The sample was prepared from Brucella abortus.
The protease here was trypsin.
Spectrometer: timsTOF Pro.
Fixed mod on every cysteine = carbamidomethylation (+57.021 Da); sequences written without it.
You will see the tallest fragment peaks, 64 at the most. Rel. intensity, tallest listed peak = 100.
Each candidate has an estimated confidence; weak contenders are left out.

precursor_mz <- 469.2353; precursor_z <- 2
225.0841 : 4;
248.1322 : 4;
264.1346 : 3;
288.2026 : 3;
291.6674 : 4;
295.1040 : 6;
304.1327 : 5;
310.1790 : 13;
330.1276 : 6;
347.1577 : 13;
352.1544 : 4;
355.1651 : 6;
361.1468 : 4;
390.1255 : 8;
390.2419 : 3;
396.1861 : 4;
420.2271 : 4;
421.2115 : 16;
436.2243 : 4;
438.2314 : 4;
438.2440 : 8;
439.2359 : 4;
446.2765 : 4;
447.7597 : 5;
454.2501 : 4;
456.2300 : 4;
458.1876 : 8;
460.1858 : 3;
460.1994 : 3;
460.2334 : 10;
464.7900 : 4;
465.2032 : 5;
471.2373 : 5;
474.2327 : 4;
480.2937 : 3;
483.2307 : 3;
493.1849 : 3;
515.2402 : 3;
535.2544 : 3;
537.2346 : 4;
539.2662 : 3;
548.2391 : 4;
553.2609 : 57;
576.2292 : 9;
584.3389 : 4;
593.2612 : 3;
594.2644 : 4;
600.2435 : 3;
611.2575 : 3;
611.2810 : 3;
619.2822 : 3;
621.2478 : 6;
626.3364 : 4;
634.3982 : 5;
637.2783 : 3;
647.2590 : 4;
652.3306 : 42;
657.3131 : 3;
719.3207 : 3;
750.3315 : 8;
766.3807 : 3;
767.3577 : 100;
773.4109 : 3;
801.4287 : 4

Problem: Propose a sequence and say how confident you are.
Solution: GLDVDQYK
How sure: 99%

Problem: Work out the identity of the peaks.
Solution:
y2	310.1790
y3	438.2314
y4	553.2609
y5	652.3306
y6	767.3577
y3-H2O	420.2271
y3-NH3	421.2115
y4-H2O	535.2544
y6-NH3	750.3315
precursor-H2O 2+	460.2334
int. DVD	330.1276
int. DVDQ	458.1876

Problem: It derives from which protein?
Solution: Fe-S cluster assembly protein SufB (BruAb1_0940, Q57DI0), residues 13 to 20.

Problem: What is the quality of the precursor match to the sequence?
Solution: Using the theoretical m/z of 469.2349, one obtains an error of +0.8 ppm.